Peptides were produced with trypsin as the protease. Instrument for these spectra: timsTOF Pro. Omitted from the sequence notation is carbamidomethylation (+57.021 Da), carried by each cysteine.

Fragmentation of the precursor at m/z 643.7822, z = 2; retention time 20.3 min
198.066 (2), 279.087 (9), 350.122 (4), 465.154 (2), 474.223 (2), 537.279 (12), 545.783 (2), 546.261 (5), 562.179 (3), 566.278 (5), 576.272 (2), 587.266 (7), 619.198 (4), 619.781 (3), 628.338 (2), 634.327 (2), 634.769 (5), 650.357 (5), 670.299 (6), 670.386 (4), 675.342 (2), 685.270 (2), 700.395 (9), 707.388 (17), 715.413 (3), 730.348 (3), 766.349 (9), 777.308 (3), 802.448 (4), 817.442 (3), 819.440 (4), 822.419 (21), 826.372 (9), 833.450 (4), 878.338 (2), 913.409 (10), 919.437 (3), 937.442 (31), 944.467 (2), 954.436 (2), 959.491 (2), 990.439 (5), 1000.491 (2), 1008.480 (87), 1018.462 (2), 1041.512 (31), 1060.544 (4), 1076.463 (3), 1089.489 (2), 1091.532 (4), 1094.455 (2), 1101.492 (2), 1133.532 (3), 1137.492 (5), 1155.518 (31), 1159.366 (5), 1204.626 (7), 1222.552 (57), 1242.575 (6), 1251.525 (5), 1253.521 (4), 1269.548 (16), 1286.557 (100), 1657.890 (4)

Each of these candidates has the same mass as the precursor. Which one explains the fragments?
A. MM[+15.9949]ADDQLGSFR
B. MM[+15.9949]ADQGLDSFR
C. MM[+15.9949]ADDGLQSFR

C (MM[+15.9949]ADDGLQSFR). Match counts for b and y ions: 9 for A, 8 for B and 11 for C.

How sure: fairly high
Runners-up: M[+15.9949]MADDGLQSFR | very low
Interpreted peaks (best match): 279.087: b2, 350.122: b3, 465.154: b4, 537.279: y4, 619.198: b6-H2O, 634.769: precursor-H2O²⁺, 650.357: y5, 707.388: y6, 822.419: y7, 878.338: b8, 919.437: y8-H2O, 937.442: y8, 1008.480: y9, 1094.455: b10-H2O, 1137.492: y10-H2O, 1155.518: y10, 1286.557: precursor